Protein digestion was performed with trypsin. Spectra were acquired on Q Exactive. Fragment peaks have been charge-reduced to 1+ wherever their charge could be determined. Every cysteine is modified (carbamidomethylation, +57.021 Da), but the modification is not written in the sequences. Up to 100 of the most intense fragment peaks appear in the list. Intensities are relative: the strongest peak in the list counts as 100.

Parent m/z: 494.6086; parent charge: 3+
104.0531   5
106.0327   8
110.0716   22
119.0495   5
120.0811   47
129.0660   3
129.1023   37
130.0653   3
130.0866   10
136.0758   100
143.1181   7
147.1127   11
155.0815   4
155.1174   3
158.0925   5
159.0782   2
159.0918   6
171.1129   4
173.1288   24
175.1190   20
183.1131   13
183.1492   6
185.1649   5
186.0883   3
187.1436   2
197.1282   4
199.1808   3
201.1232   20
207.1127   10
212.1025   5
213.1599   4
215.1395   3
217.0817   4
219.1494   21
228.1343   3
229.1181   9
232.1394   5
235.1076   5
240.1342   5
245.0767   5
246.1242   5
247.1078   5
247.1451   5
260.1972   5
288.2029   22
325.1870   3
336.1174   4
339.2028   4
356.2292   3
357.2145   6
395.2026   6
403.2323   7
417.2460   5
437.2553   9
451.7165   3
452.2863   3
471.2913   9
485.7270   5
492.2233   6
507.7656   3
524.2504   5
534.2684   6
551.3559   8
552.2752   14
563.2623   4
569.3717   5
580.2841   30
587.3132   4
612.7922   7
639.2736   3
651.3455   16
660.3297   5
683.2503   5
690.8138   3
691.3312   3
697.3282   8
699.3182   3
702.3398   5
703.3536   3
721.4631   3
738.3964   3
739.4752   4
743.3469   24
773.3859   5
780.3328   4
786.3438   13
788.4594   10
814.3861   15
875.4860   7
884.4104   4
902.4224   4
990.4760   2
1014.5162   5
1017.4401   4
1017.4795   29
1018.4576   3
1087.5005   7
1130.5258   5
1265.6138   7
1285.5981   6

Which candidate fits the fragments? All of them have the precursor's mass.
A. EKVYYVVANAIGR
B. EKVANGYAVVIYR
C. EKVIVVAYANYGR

(C)

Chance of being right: 99%
Ion assignments: 136.0758 (imm(Y)); 158.0925 (y1-NH3); 175.1190 (y1); 232.1394 (y2); 240.1342 (b2-H2O); 339.2028 (b3-H2O); 357.2145 (b3); 395.2026 (y3); 452.2863 (b4-H2O); 492.2233 (y4-NH3); 551.3559 (b5-H2O); 563.2623 (y5-NH3); 569.3717 (b5); 580.2841 (y5); 721.4631 (b7-H2O); 739.4752 (b7); 743.3469 (y6); 814.3861 (y7)